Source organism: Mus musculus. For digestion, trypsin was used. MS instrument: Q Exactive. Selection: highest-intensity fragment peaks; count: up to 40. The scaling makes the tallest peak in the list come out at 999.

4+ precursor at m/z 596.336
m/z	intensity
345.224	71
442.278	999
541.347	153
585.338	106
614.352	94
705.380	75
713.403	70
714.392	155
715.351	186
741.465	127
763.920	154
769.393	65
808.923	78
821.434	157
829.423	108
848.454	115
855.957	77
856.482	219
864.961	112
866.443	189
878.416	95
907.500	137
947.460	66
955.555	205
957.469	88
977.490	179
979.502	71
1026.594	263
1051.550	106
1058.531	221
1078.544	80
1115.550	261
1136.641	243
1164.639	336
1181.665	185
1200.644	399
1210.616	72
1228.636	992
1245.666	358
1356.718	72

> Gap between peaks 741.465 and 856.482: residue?
They sit 115.017 apart, and that matches aspartate (D) (residue mass 115.027).

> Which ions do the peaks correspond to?
345.22	y3
442.28	y4
541.35	y5
585.34	b5
705.38	b13-H2O²⁺
714.39	b13²⁺
741.47	y7
763.92	b14²⁺
821.43	b15²⁺
829.42	b7
855.96	b16-H2O²⁺
856.48	y8
864.96	b16²⁺
955.56	y9
957.47	b8
1026.59	y10
1051.55	b10-CH4SO
1058.53	b9
1115.55	b10
1164.64	b11-CH4SO
1200.64	a11
1210.62	b11-H2O
1228.64	b11
1356.72	b12

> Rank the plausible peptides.
ISVREPM[+15.9949]QTGIKAVDSLVPIGR (prob. 0.98)

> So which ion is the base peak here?
The peak at m/z 442.278 comes from y4, that is, the last 4 residues (PIGR), charge 1+.

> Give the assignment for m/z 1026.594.
The ion y10 accounts for m/z 1026.594: the last 10 residues (AVDSLVPIGR), charge 1+.